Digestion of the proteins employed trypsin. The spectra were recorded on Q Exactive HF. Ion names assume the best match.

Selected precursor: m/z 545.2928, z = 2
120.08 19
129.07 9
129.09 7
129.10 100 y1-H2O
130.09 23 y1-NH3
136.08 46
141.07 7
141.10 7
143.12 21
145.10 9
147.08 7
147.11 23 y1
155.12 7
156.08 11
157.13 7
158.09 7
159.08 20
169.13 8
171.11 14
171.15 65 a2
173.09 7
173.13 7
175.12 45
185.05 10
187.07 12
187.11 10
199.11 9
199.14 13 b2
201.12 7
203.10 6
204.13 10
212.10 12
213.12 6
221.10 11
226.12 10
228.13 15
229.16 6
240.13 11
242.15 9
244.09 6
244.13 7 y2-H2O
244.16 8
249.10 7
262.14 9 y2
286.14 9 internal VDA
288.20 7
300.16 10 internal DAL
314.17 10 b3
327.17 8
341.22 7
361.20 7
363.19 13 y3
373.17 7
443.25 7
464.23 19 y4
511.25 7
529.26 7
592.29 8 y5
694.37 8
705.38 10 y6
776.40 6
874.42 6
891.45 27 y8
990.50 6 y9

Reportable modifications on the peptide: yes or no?
No, none.

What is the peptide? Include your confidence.
- VVDALQTTDK | 99%

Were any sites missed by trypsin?
The peptide contains none.

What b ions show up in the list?
b2 and b3.

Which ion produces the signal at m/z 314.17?
m/z 314.17 is labelled b3, which refers to the first 3 residues (VVD), charge 1+.

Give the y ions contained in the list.
y1, y2, y3, y4, y5, y6, y8 and y9.